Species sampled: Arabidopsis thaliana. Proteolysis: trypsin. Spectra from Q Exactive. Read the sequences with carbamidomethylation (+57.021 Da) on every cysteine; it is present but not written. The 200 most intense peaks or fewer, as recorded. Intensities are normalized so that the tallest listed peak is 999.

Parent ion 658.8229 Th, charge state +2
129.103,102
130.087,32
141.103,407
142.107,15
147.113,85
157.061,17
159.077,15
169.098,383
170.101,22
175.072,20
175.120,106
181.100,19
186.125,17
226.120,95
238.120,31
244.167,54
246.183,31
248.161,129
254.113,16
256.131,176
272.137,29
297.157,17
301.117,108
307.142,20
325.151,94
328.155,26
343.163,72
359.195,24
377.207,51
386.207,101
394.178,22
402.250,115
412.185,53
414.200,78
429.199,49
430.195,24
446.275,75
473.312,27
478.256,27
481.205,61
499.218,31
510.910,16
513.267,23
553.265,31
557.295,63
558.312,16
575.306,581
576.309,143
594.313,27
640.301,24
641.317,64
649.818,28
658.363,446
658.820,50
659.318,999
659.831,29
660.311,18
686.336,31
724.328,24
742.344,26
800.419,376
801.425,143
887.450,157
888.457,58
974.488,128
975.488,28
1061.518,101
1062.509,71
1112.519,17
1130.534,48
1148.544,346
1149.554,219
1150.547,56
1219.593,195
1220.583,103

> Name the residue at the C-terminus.
K, that is, lysine.

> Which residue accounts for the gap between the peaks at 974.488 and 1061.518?
Gap of 87.030 observed, consistent with residue mass 87.032 for serine (S).

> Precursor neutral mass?
The expression (m/z − 1.00728) × 2 evaluates to 1315.631 Da.

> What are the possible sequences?
PASSSSPQPTETK
Assignment confidence: 0.99
Alternatives: none found

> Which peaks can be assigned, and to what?
mz,ion
575.31,y_5
141.10,a_2
169.10,b_2
800.42,y_7
1148.54,y_11
1149.55,y_11 M+1
1219.59,y_12
256.13,b_3
887.45,y_8
801.43,y_7 M+1
576.31,y_5 M+1
248.16,y_2
974.49,y_9
129.10,y_1-H2O
1061.52,y_10
226.12,internal-PQ
325.15,b_4-H2O
147.11,y_1
343.16,b_4
557.30,y_5-H2O
888.46,y_8 M+1
412.19,b_5-H2O
377.21,y_3
658.82,precursor^2
429.20,internal-PTET
1130.53,y_11-H2O
130.09,y_1-NH3
238.12,b_3-H2O
686.34,y_6-NH3
499.22,b_6-H2O
553.27,internal-PQPTE
649.82,precursor-H2O^2
975.49,y_9 M+1
478.26,y_4
742.34,b_8
359.20,y_3-H2O
724.33,b_8-H2O
430.20,b_5
170.10,b_2 M+1
175.07,internal-SS
157.06,internal-SS-H2O
159.08,internal-AS
142.11,a_2 M+1

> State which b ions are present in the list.
b2, b3, b4, b5 and b8.